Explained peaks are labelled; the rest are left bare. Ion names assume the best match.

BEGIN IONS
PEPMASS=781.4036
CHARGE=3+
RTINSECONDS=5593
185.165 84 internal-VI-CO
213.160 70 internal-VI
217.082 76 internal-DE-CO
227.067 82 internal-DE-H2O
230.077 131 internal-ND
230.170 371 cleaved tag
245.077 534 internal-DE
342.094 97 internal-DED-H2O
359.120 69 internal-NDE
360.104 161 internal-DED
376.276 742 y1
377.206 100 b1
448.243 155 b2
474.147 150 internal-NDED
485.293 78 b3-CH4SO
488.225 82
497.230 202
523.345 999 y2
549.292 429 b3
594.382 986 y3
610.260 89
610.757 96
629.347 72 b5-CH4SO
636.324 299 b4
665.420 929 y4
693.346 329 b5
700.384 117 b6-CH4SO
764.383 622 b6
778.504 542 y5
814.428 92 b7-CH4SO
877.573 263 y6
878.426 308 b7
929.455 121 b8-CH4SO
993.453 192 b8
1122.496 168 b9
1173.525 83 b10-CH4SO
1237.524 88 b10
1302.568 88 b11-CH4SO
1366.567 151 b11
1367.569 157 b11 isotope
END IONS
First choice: [TMT6plex]-M[Oxidation]ATSGANDEDEVVIAAFK[TMT6plex]
Est. probability: 99%
Chemical formula: C95[13C]8H166N22[15N]2O35S
Theoretical neutral mass: 2341.1877 Da
Mass error: +0.5 ppm
Explained intensity: 96%
Backbone bonds with an ion: 17 of 17
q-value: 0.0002
Neutral mass: 2341.189 Da

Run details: Species sampled: Drosophila melanogaster. Sample details: run type: fraction series; strain: w1118; material: thorax (skeletal muscle), male; mixed conditions: age 1 week and 8 weeks; fraction: 14. Enzyme used for proteolysis: trypsin. Precursors were fragmented using HCD; instrument: Orbitrap Fusion.